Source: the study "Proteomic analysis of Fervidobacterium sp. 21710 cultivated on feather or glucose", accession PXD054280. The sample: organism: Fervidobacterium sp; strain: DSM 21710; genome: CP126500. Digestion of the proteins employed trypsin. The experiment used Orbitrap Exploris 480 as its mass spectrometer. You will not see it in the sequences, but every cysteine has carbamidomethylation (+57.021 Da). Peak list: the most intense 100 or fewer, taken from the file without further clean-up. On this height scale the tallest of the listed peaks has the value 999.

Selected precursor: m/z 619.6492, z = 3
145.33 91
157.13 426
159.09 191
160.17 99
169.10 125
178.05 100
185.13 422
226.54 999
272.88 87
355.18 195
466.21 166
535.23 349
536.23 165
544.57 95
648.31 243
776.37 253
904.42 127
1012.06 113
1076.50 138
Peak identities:
mz,ion
157.13,a2
159.09,immonium W
169.10,internal-PA
185.13,b2
355.18,internal-PAW
535.23,y4
536.23,y4 isotope
648.31,y5
776.37,y6
904.42,y7
1076.50,y9
Leading candidate: ALEPAWITAQQIEACR, 90%
Elemental formula: C81H129N23O25S; Calculated monoisotopic mass: 1855.9251 Da; Cleavages seen: 6 of 15; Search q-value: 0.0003; Measured neutral mass: 1855.926 Da; Stretches of unproven order: A1-L2, E3-I7, T8-A9, E13-R16